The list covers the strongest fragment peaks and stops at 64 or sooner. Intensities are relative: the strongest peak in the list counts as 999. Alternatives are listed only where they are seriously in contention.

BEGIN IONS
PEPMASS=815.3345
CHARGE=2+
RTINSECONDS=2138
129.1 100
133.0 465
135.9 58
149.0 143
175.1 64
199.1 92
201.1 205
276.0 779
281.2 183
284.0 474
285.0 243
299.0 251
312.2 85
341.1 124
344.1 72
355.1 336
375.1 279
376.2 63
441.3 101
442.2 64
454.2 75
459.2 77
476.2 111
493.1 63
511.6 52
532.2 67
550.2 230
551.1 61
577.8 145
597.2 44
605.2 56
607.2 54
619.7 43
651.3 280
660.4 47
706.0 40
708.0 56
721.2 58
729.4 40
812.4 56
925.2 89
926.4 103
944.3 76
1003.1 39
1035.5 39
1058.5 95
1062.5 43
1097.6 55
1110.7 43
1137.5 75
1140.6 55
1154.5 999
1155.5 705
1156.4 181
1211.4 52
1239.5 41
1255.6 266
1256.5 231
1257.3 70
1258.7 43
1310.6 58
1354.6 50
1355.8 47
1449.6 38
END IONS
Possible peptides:
1. DC(cam)VTPNEYTGAC(cam)SR: 0.99
PTMs: carbamidomethylation on C2 and carbamidomethylation on C12
Neutral mass: 1628.654 Da
Annotation: 175.1: y1+, 276.0: b2+, 375.1: b3+, 376.2: b3+ M+1, 476.2: b4+, 493.1: y4+, 532.2: y5-H2O+, 550.2: y5+, 551.1: y5+ M+1, 577.8: y10++, 651.3: y6+, 926.4: y8-NH3+, 1062.5: b9-H2O+, 1154.5: y10+, 1155.5: y10+ M+1, 1255.6: y11+, 1256.5: y11+ M+1, 1354.6: y12+, 1355.8: y12+ M+1

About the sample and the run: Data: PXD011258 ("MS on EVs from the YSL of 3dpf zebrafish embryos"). Origin (species): Danio rerio. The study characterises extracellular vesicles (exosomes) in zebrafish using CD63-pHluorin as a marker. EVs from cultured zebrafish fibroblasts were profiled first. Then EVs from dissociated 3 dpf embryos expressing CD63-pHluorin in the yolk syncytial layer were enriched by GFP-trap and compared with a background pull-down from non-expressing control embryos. The peptides result from digestion with trypsin. Acquisition: HCD on LTQ Orbitrap. Fragments were measured at unit resolution, so match them within 0.5 m/z.